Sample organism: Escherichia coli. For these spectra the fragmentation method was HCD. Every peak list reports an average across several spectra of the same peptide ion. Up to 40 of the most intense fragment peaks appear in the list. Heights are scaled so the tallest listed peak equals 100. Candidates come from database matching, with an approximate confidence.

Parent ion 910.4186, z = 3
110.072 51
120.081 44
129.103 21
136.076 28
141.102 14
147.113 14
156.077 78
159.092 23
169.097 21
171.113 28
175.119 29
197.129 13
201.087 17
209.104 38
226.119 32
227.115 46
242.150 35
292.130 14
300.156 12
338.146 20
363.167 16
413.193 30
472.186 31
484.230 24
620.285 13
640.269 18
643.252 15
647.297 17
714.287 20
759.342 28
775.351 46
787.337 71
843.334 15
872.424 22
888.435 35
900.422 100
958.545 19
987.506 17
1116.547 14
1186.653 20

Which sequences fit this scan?
AHEGSTGFIPAGMDGNAEVIGAYAWAH [confident, 99%]

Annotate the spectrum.
110.072 -> imm. H, 120.081 -> imm. F, 136.076 -> imm. Y, 141.102 -> internal PA-CO, 156.077 -> y1, 159.092 -> imm. W, 169.097 -> internal PA, 171.113 -> internal IG, 201.087 -> internal AE, 209.104 -> b2, 226.119 -> internal PAG, 227.115 -> y2, 242.150 -> internal IGA, 292.130 -> b6(2+), 300.156 -> internal AEV, 338.146 -> b3, 363.167 -> internal GAYA, 413.193 -> y3, 472.186 -> internal PAGMD, 484.230 -> y4, 640.269 -> b7, 647.297 -> y5, 759.342 -> a8, 775.351 -> y7, 787.337 -> b8, 872.424 -> a9, 888.435 -> y8, 900.422 -> b9, 987.506 -> y9, 1116.547 -> y10

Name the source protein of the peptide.
Phosphopentomutase (deoB, P0A6K6), residues 64 to 90.

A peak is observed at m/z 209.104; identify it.
That's b2 at m/z 209.104, in other words the first 2 residues (AH), charge 1+.

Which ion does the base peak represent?
The peak at m/z 900.422 is the ion b9, which here means the first 9 residues (AHEGSTGFI), charge 1+.

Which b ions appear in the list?
b2, b3, b6, b7, b8 and b9.